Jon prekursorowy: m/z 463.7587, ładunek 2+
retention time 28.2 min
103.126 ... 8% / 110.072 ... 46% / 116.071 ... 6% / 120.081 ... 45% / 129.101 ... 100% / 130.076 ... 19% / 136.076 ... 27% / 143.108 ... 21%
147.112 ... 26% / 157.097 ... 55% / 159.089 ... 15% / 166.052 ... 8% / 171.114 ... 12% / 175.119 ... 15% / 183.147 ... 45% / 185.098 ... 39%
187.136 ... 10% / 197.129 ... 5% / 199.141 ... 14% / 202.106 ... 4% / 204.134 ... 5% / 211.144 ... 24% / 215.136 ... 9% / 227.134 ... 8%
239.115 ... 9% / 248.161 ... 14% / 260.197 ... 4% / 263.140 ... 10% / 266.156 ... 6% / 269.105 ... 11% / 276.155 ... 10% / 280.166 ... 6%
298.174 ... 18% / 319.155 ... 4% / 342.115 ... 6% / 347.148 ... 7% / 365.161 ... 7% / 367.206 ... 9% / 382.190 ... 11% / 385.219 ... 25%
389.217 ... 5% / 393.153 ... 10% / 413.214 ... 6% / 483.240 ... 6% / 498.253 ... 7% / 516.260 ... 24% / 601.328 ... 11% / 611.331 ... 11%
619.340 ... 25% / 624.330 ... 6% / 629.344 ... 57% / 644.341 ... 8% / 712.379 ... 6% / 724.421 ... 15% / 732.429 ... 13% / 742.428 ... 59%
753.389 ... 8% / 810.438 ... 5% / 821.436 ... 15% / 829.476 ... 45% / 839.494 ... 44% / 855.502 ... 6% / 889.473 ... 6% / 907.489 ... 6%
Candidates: {"SPLLMHTK": "very strong"}
Calculated monoisotopic mass: 925.5055 Da; Mass error: -2.9 ppm; Intensity explained: 44%; Bond coverage: 6 of 7; Measured neutral mass: 925.503 Da; Stretches of unproven order: S1-P2
Marked peaks:
m/z 110.07: H immonium
m/z 129.10: y1-H2O
m/z 147.11: y1
m/z 157.10: a2
m/z 248.16: y2
m/z 280.17: b3-H2O
m/z 298.17: b3
m/z 367.21: y3-H2O
m/z 382.19: internal LMH
m/z 385.22: y3
m/z 483.24: internal LMHT
m/z 498.25: y4-H2O
m/z 516.26: y4
m/z 611.33: y5-H2O
m/z 629.34: y5
m/z 724.42: y6-H2O
m/z 742.43: y6

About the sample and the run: Proteolysis was carried out with trypsin.